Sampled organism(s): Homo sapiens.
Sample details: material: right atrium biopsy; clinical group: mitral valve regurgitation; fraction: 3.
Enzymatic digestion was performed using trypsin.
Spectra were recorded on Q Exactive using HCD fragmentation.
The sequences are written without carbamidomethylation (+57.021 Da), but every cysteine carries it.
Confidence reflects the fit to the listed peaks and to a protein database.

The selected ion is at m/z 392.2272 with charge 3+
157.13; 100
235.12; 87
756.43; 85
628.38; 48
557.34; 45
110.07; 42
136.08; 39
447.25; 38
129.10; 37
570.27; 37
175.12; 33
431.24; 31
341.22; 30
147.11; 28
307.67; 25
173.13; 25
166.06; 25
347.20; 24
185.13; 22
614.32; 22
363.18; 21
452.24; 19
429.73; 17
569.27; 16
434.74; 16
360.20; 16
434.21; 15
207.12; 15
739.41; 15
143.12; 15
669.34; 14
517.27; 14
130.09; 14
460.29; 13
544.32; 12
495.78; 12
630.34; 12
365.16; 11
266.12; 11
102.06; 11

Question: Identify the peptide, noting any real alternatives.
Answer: ALPHQAPLTAR
Match probability: 99%

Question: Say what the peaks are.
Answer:
y1: 175.12
y3: 347.20
y4: 460.29
y5: 557.34
y6: 628.38
y7: 756.43
y8++: 447.25
y9++: 495.78
b2: 185.13
y7-NH3: 739.41
a2: 157.13
internal-PH-CO: 207.12
internal-PH: 235.12
internal-HQ: 266.12
internal-PHQ: 363.18
internal-PHQA: 434.21
imm(H): 110.07

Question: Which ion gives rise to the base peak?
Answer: That peak, m/z 157.13, is a2: the first 2 residues (AL), charge 1+, minus CO.

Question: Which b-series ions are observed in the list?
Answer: b2.

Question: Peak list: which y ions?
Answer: y1, y3, y4, y5, y6, y7, y8 and y9.